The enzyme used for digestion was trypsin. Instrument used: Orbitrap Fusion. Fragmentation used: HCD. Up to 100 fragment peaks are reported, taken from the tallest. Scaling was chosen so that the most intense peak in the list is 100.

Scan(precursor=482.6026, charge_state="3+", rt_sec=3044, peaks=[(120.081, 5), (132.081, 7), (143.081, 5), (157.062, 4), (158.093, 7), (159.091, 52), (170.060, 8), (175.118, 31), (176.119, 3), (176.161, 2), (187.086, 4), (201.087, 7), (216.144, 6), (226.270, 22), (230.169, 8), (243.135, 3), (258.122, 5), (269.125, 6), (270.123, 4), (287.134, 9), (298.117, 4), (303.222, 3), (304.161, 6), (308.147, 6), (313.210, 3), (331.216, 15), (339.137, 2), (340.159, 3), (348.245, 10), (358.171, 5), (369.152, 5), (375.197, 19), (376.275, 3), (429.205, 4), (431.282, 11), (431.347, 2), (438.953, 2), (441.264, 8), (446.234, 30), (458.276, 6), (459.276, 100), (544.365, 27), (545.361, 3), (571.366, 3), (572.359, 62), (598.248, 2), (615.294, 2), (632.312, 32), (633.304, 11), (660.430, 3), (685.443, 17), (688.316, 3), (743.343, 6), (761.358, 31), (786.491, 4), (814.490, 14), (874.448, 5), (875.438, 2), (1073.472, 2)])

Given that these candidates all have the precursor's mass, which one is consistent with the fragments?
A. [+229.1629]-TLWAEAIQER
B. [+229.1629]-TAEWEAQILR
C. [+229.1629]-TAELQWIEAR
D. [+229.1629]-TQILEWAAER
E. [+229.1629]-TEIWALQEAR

It's D: [+229.1629]-TQILEWAAER. Number of matched b and y ions: 3 for A, 2 for B, 3 for C, 12 for D and 3 for E.

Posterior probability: 0.99
Annotation: 459.276 b2; 572.359 b3; 159.091 W immonium; 632.312 y5; 175.118 y1; 761.358 y6; 446.234 y4; 544.365 a3; 375.197 y3; 685.443 b4; 331.216 b1; 814.490 b5; 431.282 a2; 287.134 y2-NH3; 441.264 b2-H2O; 230.169 intact tag; 158.093 y1-NH3; 201.087 internal-AE; 743.343 y6-H2O; 304.161 y2; 308.147 y5-NH3++; 358.171 y3-NH3; 143.081 internal-AA; 874.448 y7; 258.122 internal-WA; 786.491 a5; 429.205 y4-NH3; 303.222 a1; 243.135 internal-LE; 615.294 y5-NH3